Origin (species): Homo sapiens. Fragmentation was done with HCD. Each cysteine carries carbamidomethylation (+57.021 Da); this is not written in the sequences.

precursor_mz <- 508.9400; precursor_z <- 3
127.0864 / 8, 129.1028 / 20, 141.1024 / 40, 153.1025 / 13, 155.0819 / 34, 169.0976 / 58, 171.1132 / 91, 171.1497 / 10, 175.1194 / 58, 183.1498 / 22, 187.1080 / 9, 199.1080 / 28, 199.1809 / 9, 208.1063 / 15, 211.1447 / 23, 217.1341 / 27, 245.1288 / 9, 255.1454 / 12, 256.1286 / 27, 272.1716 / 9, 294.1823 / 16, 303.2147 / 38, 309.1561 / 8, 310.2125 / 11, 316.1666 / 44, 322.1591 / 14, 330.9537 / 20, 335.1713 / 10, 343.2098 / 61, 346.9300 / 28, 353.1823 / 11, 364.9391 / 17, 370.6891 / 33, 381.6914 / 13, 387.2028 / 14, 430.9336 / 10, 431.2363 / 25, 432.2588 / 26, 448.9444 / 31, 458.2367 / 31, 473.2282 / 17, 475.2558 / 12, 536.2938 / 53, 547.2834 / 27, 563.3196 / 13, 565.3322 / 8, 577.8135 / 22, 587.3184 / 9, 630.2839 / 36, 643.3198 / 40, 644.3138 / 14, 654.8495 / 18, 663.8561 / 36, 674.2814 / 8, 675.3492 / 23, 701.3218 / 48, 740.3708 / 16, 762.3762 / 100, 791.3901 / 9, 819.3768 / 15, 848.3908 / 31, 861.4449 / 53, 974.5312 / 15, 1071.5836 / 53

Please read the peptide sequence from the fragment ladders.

The precursor ion (m/z 508.9400, charge 3+) has a neutral mass of 1523.798 Da.

y series, reading in from the C-terminus, initial value water plus a proton (19.018):
y1 175.1194: +156.1016 = R
y2 303.2147: +128.0953 = K
y3 432.2588: +129.0441 = E
y4 547.2834: +115.0246 = D
y5 675.3492: +128.0658 = Q
y6 762.3762: +87.0270 = S
y7 861.4449: +99.0687 = V
y8 974.5312: +113.0863 = L/I
y9 1071.5836: +97.0524 = P
What remains between the final y ion and the whole peptide (MH+)? 453.22 = unidentified residues

The b ladder begins at 1.007 (a proton) and is read from the N-terminus:
b2 199.1080: +198.1007 = perhaps P + T (order unknown)
b4 353.1823: +154.0743 = perhaps G + P (order unknown)

Joining the ladders at b 353.1823 and y 1071.5836: 101.05 = T

Together the steps give <198.1007><154.0743>TPLVSQDEKR, with each open stretch written as its mass. Read L as L or I.

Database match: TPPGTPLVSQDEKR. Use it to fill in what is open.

Gap 198.1007 -> TP (198.100)
Gap 154.0743 -> PG (154.074)
The whole peptide comes to 1523.794 Da, against 1523.798 measured.

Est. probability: 99%
Peak labels:
int PG-CO 127.0864
int PG 155.0819
int VS-H2O 169.0976
a2 171.1132
y1 175.1194
int PL-CO 183.1498
int VS 187.1080
b2 199.1080
int PL 211.1447
int PGT 256.1286
y2 303.2147
int PLV 310.2125
b4-H2O 335.1713
b4 353.1823
y6(2+) 381.6914
y3 432.2588
y13(3+) 475.2558
y9(2+) 536.2938
y4 547.2834
int PPGTPL 563.3196
int PGTPLV 565.3322
y10-H2O(2+) 577.8135
y12-H2O(2+) 654.8495
y12(2+) 663.8561
y5 675.3492
y6 762.3762
y7 861.4449
y8 974.5312
y9 1071.5836